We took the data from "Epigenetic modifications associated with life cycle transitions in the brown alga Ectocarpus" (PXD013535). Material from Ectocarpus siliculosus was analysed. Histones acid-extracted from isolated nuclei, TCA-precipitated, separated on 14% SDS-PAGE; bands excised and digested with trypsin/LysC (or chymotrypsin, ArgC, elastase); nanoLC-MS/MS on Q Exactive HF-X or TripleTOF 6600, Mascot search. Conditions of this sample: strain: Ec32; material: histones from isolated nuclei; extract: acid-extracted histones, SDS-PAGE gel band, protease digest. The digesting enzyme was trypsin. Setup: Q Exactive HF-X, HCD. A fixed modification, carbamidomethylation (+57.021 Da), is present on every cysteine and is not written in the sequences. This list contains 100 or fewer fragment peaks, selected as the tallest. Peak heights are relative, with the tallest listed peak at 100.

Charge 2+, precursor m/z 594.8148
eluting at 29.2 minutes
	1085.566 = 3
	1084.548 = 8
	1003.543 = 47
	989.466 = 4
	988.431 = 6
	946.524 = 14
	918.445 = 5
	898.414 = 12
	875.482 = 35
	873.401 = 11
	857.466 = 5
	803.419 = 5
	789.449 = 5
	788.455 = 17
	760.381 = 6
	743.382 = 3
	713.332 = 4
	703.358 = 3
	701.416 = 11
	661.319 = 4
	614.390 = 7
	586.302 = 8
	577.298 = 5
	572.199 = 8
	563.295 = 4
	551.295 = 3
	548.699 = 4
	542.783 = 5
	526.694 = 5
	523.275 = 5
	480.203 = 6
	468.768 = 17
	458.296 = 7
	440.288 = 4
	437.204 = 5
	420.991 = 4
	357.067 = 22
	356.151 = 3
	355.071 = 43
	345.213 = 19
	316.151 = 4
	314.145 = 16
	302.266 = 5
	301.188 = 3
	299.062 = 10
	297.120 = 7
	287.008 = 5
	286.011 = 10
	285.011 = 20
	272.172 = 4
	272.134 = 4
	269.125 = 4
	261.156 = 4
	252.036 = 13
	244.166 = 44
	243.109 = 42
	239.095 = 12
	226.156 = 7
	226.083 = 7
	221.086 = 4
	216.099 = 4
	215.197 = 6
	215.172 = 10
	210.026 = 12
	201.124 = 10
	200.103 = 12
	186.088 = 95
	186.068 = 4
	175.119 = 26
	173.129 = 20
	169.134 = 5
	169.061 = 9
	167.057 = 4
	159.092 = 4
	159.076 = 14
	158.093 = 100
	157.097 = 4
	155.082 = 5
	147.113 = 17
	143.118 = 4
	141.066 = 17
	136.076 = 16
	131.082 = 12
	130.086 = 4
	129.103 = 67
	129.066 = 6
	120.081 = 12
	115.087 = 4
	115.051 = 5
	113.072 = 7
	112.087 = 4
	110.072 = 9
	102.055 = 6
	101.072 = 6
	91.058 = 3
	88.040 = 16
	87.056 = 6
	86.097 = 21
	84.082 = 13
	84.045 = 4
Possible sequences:
#1 NAGASSSGVLTPK [near certain]
Calculated monoisotopic mass: 1187.6146 Da
Organism: Ectocarpus siliculosus
Order not fixed by the main ion series: N1-A2, G8-V9
Peak assignments: imm(K-NH3) at 84.082, imm(L/I) at 86.097, a1 at 87.056, internal AG-CO at 101.072, internal AG at 129.066, y1-H2O at 129.103, y1-NH3 at 130.086, internal AS-CO at 131.082, internal AS-H2O at 141.066, y1 at 147.113, internal GV at 157.097, a2 at 158.093, internal AS at 159.076, b2-NH3 at 169.061, b2 at 186.088, internal AGA at 200.103, internal GAS at 216.099, b3-NH3 at 226.083, y2-H2O at 226.156, b3 at 243.109, y2 at 244.166, b4-NH3 at 297.120, b4 at 314.145, y3 at 345.213, y4-H2O at 440.288, y4 at 458.296, precursor-NH3++ at 586.302, y6 at 614.390, y7 at 701.416, y8 at 788.455, y9-H2O at 857.466, y9 at 875.482, y10 at 946.524, y11 at 1003.543